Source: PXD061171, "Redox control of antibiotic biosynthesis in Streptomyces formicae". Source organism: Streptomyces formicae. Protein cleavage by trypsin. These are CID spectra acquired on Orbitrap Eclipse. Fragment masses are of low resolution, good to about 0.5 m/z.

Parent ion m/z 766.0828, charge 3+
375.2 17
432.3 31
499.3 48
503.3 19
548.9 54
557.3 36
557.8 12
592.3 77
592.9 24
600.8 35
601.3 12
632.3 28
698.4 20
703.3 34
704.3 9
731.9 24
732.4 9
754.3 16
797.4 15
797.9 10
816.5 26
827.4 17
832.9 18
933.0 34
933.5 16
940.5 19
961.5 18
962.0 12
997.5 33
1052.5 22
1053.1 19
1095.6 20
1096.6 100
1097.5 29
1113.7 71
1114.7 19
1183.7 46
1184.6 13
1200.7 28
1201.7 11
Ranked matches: {"[TMTpro]-TYEELGVSPSLLAEAGTVR": "99%"}
Monoisotopic mass: 2295.2283 Da
Error: -0.7 ppm
Explained intensity: 74%
Cleavages seen: 12 of 18
Protein match: Isopentenyl-diphosphate Delta-isomerase (idi, A0A291QK94)
Protein positions: 100-118
Ions assigned: 375.2 y3, 432.3 y4, 499.3 b6(2+), 503.3 y5, 557.3 y11(2+), 600.8 y12(2+), 632.3 y6, 698.4 b3, 703.3 y7, 704.3 y7 iso1, 731.9 b11-H2O(2+), 797.4 b12(2+), 816.5 y8, 827.4 b4, 832.9 b13(2+), 933.0 b15(2+), 940.5 b5, 961.5 b16(2+), 997.5 b6, 1095.6 y11-H2O, 1096.6 b7, 1097.5 b7 iso1, 1113.7 y11, 1114.7 y11 iso1, 1183.7 b8, 1184.6 b8 iso1, 1200.7 y12, 1201.7 y12 iso1